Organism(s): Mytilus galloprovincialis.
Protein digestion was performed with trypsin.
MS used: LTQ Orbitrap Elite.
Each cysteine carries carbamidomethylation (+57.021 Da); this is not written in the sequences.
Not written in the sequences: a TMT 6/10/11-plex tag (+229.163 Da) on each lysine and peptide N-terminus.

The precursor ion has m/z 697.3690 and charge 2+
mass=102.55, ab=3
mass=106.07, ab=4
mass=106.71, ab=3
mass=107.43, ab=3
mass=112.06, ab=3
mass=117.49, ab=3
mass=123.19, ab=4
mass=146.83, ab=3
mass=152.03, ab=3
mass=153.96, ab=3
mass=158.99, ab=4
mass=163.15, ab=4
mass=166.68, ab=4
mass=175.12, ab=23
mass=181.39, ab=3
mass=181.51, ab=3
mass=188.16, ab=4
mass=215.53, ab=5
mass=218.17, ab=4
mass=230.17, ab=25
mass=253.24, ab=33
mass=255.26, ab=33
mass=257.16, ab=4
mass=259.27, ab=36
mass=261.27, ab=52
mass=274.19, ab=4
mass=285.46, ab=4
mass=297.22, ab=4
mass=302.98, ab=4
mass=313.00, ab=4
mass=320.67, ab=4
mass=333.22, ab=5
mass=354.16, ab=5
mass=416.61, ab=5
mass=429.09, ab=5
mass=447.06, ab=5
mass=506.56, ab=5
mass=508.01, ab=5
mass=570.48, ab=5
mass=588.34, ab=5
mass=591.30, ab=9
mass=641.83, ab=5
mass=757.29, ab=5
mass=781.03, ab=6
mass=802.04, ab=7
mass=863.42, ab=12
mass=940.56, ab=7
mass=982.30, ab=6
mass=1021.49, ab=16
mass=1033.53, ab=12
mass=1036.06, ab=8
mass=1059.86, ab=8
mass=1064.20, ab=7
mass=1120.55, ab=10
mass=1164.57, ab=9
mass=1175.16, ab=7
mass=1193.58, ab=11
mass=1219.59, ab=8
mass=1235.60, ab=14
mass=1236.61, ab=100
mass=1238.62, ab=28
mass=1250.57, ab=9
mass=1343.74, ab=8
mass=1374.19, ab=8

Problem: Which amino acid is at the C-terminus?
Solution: That is arginine (R).

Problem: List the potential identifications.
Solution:
1. MTESQGTGVVR, confident, 99%

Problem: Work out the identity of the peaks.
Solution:
175.12 y1
230.17 tag ion
257.16 y2-NH3
274.19 y2
333.22 a1
588.34 y6
591.30 b3
863.42 b6
1021.49 b8
1033.53 y10
1120.55 b9

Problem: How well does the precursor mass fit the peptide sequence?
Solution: Theoretical m/z = 697.3690, thus error = 0.0 ppm.

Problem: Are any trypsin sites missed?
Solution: There are none.